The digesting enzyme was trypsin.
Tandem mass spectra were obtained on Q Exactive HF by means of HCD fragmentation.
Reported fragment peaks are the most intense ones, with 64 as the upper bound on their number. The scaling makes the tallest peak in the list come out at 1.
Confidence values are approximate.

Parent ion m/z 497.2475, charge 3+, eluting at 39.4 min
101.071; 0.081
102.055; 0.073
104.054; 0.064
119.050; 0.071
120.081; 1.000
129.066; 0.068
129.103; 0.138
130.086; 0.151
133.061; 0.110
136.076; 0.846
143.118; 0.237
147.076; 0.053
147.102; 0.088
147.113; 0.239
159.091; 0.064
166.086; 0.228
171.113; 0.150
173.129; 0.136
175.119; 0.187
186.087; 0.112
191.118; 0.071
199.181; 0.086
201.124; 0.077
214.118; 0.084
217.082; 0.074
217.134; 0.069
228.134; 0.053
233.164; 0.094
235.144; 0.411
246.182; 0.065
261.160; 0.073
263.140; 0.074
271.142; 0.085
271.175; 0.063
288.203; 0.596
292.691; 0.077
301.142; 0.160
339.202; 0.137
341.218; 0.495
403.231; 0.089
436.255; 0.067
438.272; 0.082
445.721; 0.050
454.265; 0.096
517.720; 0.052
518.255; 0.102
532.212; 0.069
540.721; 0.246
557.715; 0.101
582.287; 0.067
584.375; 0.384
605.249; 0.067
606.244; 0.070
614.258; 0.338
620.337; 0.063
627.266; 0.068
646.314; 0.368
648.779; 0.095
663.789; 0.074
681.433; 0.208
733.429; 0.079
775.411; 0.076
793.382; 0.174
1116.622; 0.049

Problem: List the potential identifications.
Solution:
1. VNGLDTPFGADDIR | very high

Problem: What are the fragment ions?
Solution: 175.119 [y1], 288.203 [y2], 403.231 [y3], 518.255 [y4], 646.314 [y6], 793.382 [y7], 445.721 [y8++], 214.118 [b2], 271.142 [b3], 271.175 [y2-NH3], 582.287 [b6-H2O], 120.081 [imm. F]

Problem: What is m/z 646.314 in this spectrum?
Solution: m/z 646.314, ion y6, the last 6 residues (GADDIR), charge 1+.

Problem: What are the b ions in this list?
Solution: b2 and b3.

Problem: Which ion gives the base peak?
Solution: m/z 120.081: imm. F, the immonium ion of phenylalanine.